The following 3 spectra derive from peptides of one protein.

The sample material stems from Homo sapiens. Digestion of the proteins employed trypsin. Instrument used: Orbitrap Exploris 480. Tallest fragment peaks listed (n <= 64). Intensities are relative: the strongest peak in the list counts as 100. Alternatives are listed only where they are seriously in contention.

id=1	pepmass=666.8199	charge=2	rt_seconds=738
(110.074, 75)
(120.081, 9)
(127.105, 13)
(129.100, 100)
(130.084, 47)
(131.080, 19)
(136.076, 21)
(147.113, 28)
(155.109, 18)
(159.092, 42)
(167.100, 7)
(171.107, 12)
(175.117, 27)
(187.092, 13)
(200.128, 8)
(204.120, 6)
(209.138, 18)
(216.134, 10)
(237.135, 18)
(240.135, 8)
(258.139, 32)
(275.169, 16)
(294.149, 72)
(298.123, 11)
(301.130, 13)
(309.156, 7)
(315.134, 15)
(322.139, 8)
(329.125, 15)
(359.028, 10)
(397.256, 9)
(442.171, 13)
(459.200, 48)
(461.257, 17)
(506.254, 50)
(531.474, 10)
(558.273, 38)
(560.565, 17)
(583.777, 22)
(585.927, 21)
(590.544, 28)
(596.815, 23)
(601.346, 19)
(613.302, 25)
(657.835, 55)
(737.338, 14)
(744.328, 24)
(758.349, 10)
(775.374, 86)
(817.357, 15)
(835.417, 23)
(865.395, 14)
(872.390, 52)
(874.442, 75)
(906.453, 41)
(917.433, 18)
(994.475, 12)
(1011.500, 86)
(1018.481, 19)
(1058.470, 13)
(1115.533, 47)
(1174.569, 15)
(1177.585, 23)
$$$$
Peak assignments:
110.074: immonium H
130.084: y1-NH3
131.080: a1
136.076: immonium Y
147.113: y1
159.092: immonium W
209.138: int. HV-CO
237.135: int. HV
275.169: y2
294.149: a2
301.130: int. YH
322.139: b2
459.200: b3
506.254: y8++
558.273: b4
744.328: b6
758.349: y6-NH3
775.374: y6
872.390: b7
874.442: y7
994.475: y8-NH3
1011.500: y8
1058.470: b8
1174.569: y9
Putative peptide: [Carbamidomethyl]-TYHVGEQWQK - high

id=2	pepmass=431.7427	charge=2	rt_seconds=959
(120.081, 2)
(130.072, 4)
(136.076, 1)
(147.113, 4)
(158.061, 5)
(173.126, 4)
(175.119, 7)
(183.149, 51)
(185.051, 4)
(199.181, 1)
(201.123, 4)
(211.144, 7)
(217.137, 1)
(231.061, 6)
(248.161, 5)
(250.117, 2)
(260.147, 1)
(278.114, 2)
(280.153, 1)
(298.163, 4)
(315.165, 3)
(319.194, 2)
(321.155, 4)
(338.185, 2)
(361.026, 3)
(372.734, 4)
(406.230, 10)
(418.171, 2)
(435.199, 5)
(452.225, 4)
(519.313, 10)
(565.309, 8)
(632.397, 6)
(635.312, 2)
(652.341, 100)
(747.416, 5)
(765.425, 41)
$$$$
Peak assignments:
136.076: immonium Y
175.119: y1
183.149: a2
201.123: int. IS
211.144: b2
250.117: int. NY-CO
278.114: int. NY
315.165: int. SIN
321.155: y2-NH3
338.185: y2
435.199: y3-NH3
452.225: y3
565.309: y4
635.312: y5-NH3
652.341: y5
747.416: y6-H2O
765.425: y6
Putative peptide: PISINYR - very high

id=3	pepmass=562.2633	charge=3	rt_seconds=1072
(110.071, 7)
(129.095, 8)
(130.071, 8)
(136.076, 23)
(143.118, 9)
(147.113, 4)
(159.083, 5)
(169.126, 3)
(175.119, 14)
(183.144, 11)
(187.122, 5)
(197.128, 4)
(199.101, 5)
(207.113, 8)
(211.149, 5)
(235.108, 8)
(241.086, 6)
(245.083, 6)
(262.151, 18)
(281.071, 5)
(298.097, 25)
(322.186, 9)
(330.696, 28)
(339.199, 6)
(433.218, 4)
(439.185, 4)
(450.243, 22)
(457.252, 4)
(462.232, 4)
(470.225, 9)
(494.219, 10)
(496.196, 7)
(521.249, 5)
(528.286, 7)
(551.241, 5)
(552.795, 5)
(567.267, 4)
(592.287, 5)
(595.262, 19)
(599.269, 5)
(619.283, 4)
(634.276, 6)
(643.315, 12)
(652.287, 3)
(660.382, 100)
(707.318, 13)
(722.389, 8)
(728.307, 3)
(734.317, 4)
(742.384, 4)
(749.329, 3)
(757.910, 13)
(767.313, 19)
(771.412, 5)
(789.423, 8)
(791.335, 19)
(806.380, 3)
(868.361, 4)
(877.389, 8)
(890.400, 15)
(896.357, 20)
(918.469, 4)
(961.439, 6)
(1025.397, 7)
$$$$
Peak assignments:
110.071: immonium H
175.119: y1
197.128: int. PV
298.097: b2
322.186: y2
330.696: y5++
433.218: y3-NH3
450.243: y3
470.225: int. PVGTD
494.219: b4
551.241: b5
599.269: int. PVGTDE
634.276: b6-H2O
652.287: b6
660.382: y5
767.313: b7
771.412: y6-H2O
789.423: y6
868.361: a8
896.357: b8
918.469: y7
1025.397: b9
Putative peptide: C[Carbamidomethyl]HPVGTDEEPLQFR - very high

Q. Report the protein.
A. Fibronectin (FN1, P02751).